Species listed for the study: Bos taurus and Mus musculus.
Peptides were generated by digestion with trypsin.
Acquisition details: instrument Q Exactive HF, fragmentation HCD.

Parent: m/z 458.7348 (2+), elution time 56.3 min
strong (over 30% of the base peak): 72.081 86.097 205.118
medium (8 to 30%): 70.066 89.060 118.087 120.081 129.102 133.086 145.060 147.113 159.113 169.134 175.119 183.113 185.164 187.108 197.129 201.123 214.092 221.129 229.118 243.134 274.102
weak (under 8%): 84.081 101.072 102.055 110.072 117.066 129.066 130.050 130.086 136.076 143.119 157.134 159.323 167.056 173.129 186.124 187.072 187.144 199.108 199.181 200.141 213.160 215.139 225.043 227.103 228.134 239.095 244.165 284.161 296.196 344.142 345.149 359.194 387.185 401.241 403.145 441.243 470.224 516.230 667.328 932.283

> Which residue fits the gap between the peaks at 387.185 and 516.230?
Peak-to-peak difference 129.045; matches glutamate (E), residue mass 129.043.

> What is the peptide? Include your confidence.
SGEIEPVSV (confident)

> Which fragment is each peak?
{"86.097": "Imm-L/I", "205.118": "y(2)", "72.081": "Imm-V", "118.087": "y(1)", "70.066": "Imm-P", "169.134": "int(PV-CO)", "274.102": "b(3)", "197.129": "int(PV)", "145.060": "b(2)", "187.108": "y(2)-H2O", "243.134": "int(EI)", "102.055": "Imm-E", "284.161": "int(PVS)", "516.230": "b(5)", "215.139": "int(EI-CO)", "401.241": "y(4)", "387.185": "b(4)", "187.072": "int(GE)", "359.194": "a(4)", "199.108": "int(EP-CO)", "117.066": "a(2)", "227.103": "int(EP)"}

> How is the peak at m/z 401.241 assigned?
m/z 401.241 corresponds to y(4), i.e. the last 4 residues (PVSV), charge 1+.

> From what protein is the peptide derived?
10 kDa heat shock protein, mitochondrial (Hspe1, Q64433, Mus musculus), residues 57 to 65 (not unique: other genes encoding it, 1).

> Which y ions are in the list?
y1, y2 and y4.